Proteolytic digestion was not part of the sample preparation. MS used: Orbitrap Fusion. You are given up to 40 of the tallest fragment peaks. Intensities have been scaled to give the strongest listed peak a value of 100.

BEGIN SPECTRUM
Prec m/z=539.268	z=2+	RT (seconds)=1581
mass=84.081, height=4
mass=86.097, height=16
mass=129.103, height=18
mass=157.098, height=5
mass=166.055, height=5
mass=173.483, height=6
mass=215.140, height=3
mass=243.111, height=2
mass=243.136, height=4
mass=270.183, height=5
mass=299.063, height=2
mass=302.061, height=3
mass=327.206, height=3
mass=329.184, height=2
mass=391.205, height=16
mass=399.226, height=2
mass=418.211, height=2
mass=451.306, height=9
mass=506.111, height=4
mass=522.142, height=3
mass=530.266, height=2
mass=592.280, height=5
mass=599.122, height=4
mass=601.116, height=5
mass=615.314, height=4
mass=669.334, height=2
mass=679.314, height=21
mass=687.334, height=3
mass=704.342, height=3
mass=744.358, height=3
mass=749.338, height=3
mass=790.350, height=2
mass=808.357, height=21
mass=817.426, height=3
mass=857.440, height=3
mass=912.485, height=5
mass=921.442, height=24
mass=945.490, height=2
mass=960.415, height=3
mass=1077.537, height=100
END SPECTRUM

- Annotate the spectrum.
  1077.537  precursor
921.442  y8
808.357  y7
679.314  y6
129.103  a2
86.097  immonium L/I
391.205  y3
157.098  b2
912.485  b9
166.055  y1
592.280  y5
270.183  b3
84.081  immonium K-17
243.136  int. LE
615.314  y6-64
215.140  int. LE-28
857.440  y8-64
327.206  y3-64
687.334  b7
744.358  y7-64
530.266  precursor-18^2
399.226  b4
790.350  y7-18

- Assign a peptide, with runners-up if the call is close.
  GVLESSNPKM[Oxidation] (confidence 0.99)

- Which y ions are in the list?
  y1, y3, y5, y6, y7 and y8.

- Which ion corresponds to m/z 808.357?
  The identity of the m/z 808.357 peak is y7: the last 7 residues (ESSNPKM), charge 1+.

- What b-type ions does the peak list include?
  b2, b3, b4, b7 and b9.

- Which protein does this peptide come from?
  Kinase suppressor of Ras 1 (KSR1, Q8IVT5), residues 914 to 923.